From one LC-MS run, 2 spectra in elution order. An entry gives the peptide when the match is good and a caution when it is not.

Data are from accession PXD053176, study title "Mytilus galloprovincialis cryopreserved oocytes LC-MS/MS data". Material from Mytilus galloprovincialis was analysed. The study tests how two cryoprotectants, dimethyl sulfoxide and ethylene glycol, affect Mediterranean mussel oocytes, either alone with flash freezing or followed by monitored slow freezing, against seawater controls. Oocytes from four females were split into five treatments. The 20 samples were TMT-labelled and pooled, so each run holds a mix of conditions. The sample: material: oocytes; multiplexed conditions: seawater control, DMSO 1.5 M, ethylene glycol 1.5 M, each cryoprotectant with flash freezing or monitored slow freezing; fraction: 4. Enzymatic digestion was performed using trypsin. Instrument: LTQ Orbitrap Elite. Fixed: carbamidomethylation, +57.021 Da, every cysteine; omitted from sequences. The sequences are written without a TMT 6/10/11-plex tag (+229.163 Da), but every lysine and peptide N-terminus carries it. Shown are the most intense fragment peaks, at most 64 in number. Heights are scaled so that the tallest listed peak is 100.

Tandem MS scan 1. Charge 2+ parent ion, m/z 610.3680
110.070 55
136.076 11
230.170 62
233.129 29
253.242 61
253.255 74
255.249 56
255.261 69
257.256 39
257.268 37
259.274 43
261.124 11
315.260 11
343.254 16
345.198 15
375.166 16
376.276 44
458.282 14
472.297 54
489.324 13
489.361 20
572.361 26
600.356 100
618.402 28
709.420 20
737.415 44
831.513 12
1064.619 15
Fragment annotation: nothing assigned
Peptide matches: no peptide assigned
Neutral mass: 1218.721 Da

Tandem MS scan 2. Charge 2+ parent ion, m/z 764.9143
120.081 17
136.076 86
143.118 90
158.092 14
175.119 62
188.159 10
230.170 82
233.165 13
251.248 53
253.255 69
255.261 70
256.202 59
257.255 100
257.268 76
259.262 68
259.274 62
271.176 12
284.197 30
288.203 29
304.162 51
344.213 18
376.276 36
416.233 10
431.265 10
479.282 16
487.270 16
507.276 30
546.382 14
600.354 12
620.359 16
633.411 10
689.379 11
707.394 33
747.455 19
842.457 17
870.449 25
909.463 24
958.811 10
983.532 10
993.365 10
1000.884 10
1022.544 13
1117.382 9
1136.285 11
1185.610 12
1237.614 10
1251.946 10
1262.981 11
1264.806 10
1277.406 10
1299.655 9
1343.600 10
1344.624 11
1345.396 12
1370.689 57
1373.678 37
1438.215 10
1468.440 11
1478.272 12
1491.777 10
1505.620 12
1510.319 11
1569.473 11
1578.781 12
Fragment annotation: y1 = 175.119, y2 = 288.203, y7 = 909.463, y8 = 1022.544, y9 = 1185.610, b1 = 344.213, b2 = 507.276, b3 = 620.359, b4 = 707.394, b5 = 870.449, b6 = 983.532, y1-NH3 = 158.092, y2-NH3 = 271.176, b4-H2O = 689.379, a2 = 479.282, a5 = 842.457, imm. Y = 136.076, tag ion = 230.170
Peptide matches:
1. NYISYIEELR (98%)
Formula: C67[13C]4H110N15[15N]O21
Organism: Mytilus galloprovincialis
Neutral mass: 1527.814 Da